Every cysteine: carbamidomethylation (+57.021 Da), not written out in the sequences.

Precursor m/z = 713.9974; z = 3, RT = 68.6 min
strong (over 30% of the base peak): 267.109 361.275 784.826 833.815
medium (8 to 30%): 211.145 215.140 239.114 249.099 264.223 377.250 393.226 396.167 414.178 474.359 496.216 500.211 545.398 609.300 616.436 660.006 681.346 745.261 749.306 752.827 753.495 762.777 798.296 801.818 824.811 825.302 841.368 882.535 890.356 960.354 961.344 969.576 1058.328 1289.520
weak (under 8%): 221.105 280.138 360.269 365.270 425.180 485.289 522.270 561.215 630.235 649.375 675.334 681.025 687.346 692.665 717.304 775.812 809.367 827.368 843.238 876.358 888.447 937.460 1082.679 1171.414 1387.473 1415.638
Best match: HEFM(+15.99)S(+79.97)DTNLSEHAAIPLK(+4.03)
Assignment confidence: very high, 99%
Modifications: oxidation on M4, phosphorylation on S5 and a SILAC label on K18
Theoretical neutral mass: 2138.9646 Da
Mass error: +2.7 ppm
Matched intensity: 75%
Bond coverage: 13 of 17
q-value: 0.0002
From protein: Dedicator of cytokinesis protein 2 (DOCK2, Q92608)
Residues: 1727-1744
Species: Homo sapiens
Measured neutral mass: 2138.970 Da
Order not shown by the fragments: H1-E2, S5-D6, T7-N8, L17-K18
Annotated peaks:
m/z 264.223: y2
m/z 361.275: y3
m/z 474.359: y4
m/z 545.398: y5
m/z 616.436: y6
m/z 753.495: y7
m/z 377.250: y7^2+
m/z 882.535: y8
m/z 969.576: y9
m/z 485.289: y9^2+
m/z 649.375: y12^2+
m/z 267.109: b2
m/z 414.178: b3
m/z 561.215: b4
m/z 843.238: b6
m/z 1058.328: b8
m/z 1171.414: b9
m/z 762.777: b12^2+
m/z 798.296: b13^2+
m/z 833.815: b14^2+
m/z 890.356: b15^2+
m/z 888.447: y16-H3PO4^2+
m/z 249.099: b2-H2O
m/z 396.167: b3-H2O
m/z 630.235: b5-H3PO4
m/z 745.261: b6-H3PO4
m/z 960.354: b8-H3PO4
m/z 1289.520: b11-H3PO4
m/z 749.306: b13-H3PO4^2+
m/z 784.826: b14-H3PO4^2+
m/z 824.811: b14-H2O^2+
m/z 825.302: b14-NH3^2+
m/z 841.368: b15-H3PO4^2+
m/z 239.114: a2
m/z 692.665: prec-CH4SO^3+
m/z 211.145: int IP
m/z 393.226: int HAAI
m/z 425.180: int SEHA

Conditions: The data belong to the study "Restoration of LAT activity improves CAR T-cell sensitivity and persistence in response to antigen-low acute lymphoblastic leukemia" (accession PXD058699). Sample from Homo sapiens. Experimental condition: strain: Jurkat (CD22BBz CAR clone) co-incubated with NALM6; material: cells; time: 15 min co-incubation; extract: phosphopeptides (TiO2 and Fe-NTA enrichment); fraction: high pH fraction 11. Enzyme: trypsin. Fragmentation by HCD; spectra measured on Q Exactive HF-X.